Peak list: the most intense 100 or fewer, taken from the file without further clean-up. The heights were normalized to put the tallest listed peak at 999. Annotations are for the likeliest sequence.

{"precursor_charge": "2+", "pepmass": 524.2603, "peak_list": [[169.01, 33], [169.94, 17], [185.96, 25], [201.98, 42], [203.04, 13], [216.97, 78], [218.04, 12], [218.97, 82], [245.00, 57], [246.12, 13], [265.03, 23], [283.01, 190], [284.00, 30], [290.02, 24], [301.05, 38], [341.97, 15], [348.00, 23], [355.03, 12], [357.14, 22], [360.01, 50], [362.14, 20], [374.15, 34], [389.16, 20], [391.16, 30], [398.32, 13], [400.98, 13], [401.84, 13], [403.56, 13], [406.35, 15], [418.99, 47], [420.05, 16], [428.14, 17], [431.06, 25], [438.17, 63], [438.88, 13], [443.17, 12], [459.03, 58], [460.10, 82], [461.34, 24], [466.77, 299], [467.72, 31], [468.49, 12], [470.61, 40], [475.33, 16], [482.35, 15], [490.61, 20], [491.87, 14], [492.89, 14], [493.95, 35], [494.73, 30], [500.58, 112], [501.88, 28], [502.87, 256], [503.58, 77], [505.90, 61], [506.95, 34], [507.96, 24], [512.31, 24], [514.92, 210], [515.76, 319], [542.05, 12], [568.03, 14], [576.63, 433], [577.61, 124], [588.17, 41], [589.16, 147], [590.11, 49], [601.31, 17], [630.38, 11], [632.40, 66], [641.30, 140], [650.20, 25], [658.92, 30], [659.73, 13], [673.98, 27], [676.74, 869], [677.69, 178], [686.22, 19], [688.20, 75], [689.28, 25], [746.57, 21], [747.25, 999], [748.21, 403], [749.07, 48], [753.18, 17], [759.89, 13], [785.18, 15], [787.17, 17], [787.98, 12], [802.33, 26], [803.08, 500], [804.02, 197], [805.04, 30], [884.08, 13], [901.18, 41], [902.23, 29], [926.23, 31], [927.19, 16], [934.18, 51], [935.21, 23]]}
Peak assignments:
y4	460.10
y5	589.16
y6	688.20
y7	803.08
b2	245.00
b3	360.01
b4	459.03
b5	588.17
b8	901.18
b6-H2O	641.30
a2	216.97
a4	431.06
parent-H2O++	514.92
y5 isotope	590.11
y6 isotope	689.28
y7 isotope	804.02
b8 isotope	902.23
Rank 1: IMDVEAQNK - 0.99
Molecular formula: C43H74N12O16S
Error: -0.6 ppm
Matched intensity: 23%
Bond coverage: 5 of 8
Protein match: GDSL esterase/lipase (KP509_35G066200, A0A8T2QHL0)
Residues: 222-230
Neutral mass: 1046.506 Da
Order not fixed by the main ion series: I1-M2, A6-N8

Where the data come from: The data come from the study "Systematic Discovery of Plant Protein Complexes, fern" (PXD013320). Sample from Ceratopteris richardii. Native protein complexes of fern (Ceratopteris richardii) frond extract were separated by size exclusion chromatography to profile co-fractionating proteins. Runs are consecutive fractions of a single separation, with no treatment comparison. Experimental condition: run type: fraction series; material: frond extract; extract: native extract, size exclusion chromatography. The digest was prepared with trypsin. Mass spectrometer: Orbitrap Fusion. Expect fragment mass errors of up to 0.5 m/z.